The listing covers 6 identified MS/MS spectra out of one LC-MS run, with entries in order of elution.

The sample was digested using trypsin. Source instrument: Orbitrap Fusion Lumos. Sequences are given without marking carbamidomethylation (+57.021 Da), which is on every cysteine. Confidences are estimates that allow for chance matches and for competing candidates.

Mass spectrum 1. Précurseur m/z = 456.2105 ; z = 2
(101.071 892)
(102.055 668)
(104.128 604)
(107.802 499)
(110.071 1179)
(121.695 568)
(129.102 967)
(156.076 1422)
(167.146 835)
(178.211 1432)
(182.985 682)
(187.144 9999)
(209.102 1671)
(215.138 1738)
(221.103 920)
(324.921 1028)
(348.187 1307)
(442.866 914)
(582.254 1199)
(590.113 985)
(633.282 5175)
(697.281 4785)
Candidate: TLDSM[Oxidation]NSK (very likely)
Molecular formula: C35H62N10O16S; Residues the ladder does not order: T1-L2, S4-M5, N6-K8
Peak annotations: 129.102: y1-H2O, 187.144: a2, 215.138: b2, 348.187: y3, 582.254: y5, 633.282: y6-CH4SO, 697.281: y6

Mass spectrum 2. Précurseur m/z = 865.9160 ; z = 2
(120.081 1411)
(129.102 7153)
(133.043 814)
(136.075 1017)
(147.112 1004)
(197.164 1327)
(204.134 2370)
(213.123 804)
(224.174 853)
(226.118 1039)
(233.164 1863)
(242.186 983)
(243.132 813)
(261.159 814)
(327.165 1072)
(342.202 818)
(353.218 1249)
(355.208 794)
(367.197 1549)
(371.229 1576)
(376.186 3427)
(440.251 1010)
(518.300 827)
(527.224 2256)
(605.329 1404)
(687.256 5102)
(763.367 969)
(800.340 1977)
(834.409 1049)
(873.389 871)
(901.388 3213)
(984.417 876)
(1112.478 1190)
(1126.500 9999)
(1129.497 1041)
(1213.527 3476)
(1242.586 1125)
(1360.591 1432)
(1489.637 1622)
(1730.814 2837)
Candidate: KLEFSPQTLCCYGK (near certain)
Molecular formula: C76H119N19O23S2; Residues the ladder does not order: K1-L2, P6-Q7
Peak annotations: 120.081: Imm-F, 129.102: y1-H2O, 133.043: Imm-C(cam), 136.075: Imm-Y, 147.112: y1, 204.134: y2, 224.174: b2-H2O, 226.118: PQ internal, 242.186: b2, 243.132: LE internal, 327.165: PQT internal, 353.218: b3-H2O, 367.197: y3, 371.229: b3, 440.251: PQTL internal, 518.300: b4, 527.224: y4, 605.329: b5, 687.256: y5, 800.340: y6, 901.388: y7, 1126.500: y9, 1213.527: y10, 1360.591: y11, 1489.637: y12, 1730.814: precursor

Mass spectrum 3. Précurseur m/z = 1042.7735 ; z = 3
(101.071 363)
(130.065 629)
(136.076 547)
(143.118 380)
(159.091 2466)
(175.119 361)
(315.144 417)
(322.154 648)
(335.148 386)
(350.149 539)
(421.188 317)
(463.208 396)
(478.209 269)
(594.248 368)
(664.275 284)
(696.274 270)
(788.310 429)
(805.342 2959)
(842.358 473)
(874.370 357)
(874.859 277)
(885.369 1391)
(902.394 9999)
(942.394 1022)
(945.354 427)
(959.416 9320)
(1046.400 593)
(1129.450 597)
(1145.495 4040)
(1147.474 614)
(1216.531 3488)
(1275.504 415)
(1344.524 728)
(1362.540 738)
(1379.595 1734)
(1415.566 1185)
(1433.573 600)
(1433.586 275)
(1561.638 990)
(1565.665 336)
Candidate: GLTCESCHTTQSAQWYAWGPPNMQCR (near certain)
Molecular formula: C131H192N40O42S4; Residues the ladder does not order: G1-H8, T10-Q11, P21-N22
Peak annotations: 101.071: Imm-Q, 136.076: Imm-Y, 143.118: a2, 159.091: Imm-W, 175.119: y1, 315.144: QW internal, 322.154: WY-CO internal, 335.148: y2, 350.149: WY internal, 421.188: WYA internal, 463.208: y3, 478.209: QWY internal, 594.248: y4, 788.310: y6-NH3, 805.342: y6, 885.369: y7-NH3, 902.394: y7, 942.394: y8-NH3, 945.354: b8, 959.416: y8, 1046.400: b9, 1145.495: y9, 1216.531: y10, 1275.504: b11, 1344.524: b12-H2O, 1362.540: b12, 1379.595: y11, 1415.566: b13-H2O, 1433.573: b13, 1561.638: b14, 1565.665: y12

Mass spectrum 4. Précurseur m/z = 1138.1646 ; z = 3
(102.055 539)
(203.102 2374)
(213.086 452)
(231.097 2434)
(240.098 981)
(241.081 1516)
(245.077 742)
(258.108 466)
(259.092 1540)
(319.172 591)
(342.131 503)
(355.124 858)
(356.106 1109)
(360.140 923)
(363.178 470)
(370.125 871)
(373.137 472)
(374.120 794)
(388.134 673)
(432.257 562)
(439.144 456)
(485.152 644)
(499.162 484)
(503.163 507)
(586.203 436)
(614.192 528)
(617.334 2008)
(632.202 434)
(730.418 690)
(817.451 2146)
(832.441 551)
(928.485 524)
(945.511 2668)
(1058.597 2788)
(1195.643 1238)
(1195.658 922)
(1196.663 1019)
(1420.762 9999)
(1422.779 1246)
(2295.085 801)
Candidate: TEEQDEEEEEEEEDELPQHLQSLGQLSGR (very likely)
Molecular formula: C138H214N38O63; Residues the ladder does not order: T1-E2, Q4-L16, P17-Q18, G24-Q25, S27-R29
Peak annotations: 102.055: Imm-E, 203.102: a2, 213.086: b2-H2O, 231.097: b2, 240.098: EQ-H2O internal, 241.081: EE-H2O internal, 245.077: DE internal, 258.108: EQ internal, 259.092: EE internal, 319.172: y3, 342.131: b3-H2O, 355.124: EQD-H2O internal, 356.106: DEE-H2O internal, 360.140: b3, 363.178: PQH internal, 370.125: EEE-H2O internal, 373.137: EQD internal, 374.120: DEE internal, 388.134: EEE internal, 432.257: y4, 503.163: DEEE internal, 586.203: b5-NH3, 617.334: y6, 730.418: y7, 817.451: y8, 928.485: y9-NH3, 945.511: y9, 1058.597: y10, 1195.658: y11, 1196.663: y11 M+1, 1420.762: y13

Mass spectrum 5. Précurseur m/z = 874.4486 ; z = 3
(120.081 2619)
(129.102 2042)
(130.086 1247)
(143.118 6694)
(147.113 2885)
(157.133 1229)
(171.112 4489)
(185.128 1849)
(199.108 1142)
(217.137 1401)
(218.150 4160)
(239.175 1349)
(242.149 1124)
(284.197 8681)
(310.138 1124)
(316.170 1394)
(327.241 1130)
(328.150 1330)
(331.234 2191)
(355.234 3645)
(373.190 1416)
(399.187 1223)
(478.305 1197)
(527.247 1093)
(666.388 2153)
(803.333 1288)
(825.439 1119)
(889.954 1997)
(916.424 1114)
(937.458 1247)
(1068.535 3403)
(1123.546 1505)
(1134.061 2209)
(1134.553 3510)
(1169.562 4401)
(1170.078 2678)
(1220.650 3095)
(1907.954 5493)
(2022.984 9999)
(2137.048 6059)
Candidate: GILAMLDEECLRPGVVSDSTFLAK (near certain)
Molecular formula: C114H189N29O37S2; Residues the ladder does not order: G1-I2, C10-R12, P13-D18, S19-T20
Peak annotations: 120.081: Imm-F, 129.102: y1-H2O, 130.086: y1-NH3, 143.118: a2, 147.113: y1, 157.133: LA-CO internal, 171.112: b2, 185.128: LA internal, 218.150: y2, 284.197: b3, 316.170: LAM internal, 327.241: a4, 331.234: y3, 355.234: b4, 478.305: y4, 666.388: y6, 825.439: y15^2, 889.954: y16^2, 1068.535: y19^2, 1134.061: y20^2, 1220.650: y12, 1907.954: y17, 2022.984: y18

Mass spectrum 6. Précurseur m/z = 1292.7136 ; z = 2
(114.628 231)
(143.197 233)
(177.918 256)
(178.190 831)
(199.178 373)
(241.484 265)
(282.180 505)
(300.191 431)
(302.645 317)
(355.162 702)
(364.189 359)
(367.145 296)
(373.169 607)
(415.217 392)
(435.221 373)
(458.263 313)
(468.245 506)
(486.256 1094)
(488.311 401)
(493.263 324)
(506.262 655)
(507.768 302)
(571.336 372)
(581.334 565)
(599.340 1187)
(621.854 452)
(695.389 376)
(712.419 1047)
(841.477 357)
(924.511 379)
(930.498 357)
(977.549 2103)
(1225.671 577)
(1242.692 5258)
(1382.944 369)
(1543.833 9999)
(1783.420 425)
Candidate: ADSVLIIETVPGFPPAPPAPGAAQIR (very likely)
Molecular formula: C119H190N30O34; Residues the ladder does not order: A1-V4, T9-V10, P11-G12, P14-A16, P17-R26
Peak annotations: 282.180: SVL-H2O internal, 300.191: SVL internal, 355.162: b4-H2O, 373.169: b4, 415.217: DSVL internal, 458.263: a5, 468.245: b5-H2O, 486.256: b5, 581.334: b6-H2O, 599.340: b6, 621.854: y13^2, 695.389: y14^2, 712.419: b7, 841.477: b8, 924.511: b9-H2O, 977.549: y10, 1225.671: y13-NH3, 1242.692: y13, 1543.833: y16